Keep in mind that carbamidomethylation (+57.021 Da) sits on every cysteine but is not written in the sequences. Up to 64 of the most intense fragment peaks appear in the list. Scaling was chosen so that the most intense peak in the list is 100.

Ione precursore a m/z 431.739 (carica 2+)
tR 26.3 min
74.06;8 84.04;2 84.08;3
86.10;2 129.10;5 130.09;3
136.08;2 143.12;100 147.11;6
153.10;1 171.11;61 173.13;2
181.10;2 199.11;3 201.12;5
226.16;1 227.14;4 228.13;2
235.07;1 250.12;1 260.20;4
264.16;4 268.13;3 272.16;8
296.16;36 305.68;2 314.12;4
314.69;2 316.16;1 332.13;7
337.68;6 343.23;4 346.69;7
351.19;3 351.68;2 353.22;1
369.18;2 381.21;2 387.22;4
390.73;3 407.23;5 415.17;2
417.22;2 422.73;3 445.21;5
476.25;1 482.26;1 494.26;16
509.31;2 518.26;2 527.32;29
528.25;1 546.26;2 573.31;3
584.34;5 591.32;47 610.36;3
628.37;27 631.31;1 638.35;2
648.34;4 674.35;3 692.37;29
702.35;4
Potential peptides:
1. AVTPSM(ox)LK [99%]
PTMs: oxidation on M6 | Chemical formula: C37H67N9O12S | Neutral mass: 861.463 Da | Order taken from the database: A1-V2
Ion assignments: {"y1 +K": 147.11, "y2 +L": 260.20, "y3 +M(ox)": 407.23, "y4 +S": 494.26, "y5 +P": 591.32, "y5++": 296.16, "y6 +T": 692.37, "y6++": 346.69, "b2 +AV": 171.11, "b3 +T": 272.16, "y1-H2O": 129.10, "y1-NH3": 130.09, "y3-CH4SO": 343.23, "y4-H2O": 476.25, "y5-CH4SO": 527.32, "y5-H2O": 573.31, "y5-CH4SO++": 264.16, "y6-CH4SO": 628.37, "y6-H2O": 674.35, "y6-CH4SO++": 314.69, "y6-H2O++": 337.68, "y7-H2O++": 387.22, "b2-H2O": 153.10, "a2": 143.12, "precursor-H2O++": 422.73, "internal VT-CO": 173.13, "internal TP-H2O": 181.10, "internal TP": 199.11, "internal VT": 201.12, "internal SM(ox)": 235.07, "internal PSM(ox)-H2O": 314.12, "internal PSM(ox)": 332.13, "internal PSM(ox)L": 445.21, "Imm-T": 74.06, "Imm-K-NH3": 84.08, "Imm-L/I": 86.10}

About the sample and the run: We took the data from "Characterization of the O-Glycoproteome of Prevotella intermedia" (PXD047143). Source organism: Prevotella intermedia ATCC 25611 = DSM 20706. Sample details: strain: ATCC 25611. Protease: trypsin. The data come from Orbitrap Fusion Lumos.